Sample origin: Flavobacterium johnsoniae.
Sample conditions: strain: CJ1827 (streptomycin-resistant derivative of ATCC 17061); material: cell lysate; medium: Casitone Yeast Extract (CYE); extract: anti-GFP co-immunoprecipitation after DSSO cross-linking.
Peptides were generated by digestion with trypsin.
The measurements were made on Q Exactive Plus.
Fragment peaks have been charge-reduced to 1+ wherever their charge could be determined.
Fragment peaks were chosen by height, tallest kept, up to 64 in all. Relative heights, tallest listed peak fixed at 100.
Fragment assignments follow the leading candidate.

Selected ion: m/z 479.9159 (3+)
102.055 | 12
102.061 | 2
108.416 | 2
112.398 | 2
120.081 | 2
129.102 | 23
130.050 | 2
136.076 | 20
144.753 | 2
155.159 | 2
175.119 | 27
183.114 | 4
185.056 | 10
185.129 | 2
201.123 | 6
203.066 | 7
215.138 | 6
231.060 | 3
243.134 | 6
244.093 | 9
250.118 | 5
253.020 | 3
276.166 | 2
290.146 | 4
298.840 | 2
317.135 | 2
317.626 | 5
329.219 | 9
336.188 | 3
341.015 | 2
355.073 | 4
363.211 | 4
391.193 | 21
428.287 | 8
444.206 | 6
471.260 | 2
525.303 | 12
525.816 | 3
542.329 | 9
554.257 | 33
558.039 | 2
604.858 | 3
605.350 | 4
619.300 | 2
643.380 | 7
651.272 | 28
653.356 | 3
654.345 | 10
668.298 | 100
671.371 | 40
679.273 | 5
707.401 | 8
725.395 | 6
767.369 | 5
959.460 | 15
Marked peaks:
175.119,y1
290.146,y2
391.193,y3
554.257,y4
668.298,y5
767.369,y6
329.219,b3
428.287,b4
542.329,b5
671.371,b6
336.188,b6²⁺
651.272,y5-NH3
525.303,b5-NH3
653.356,b6-H2O
654.345,b6-NH3
643.380,a6
183.114,int(VT-H2O)
201.123,int(VT)
244.093,int(NE)
444.206,int(TVNE)
102.055,imm E
136.076,imm Y
Peptide: KVTVNEVNYTDR (99%)
PTMs: none | Chemical formula: C61H100N18O22 | Intensity explained: 71%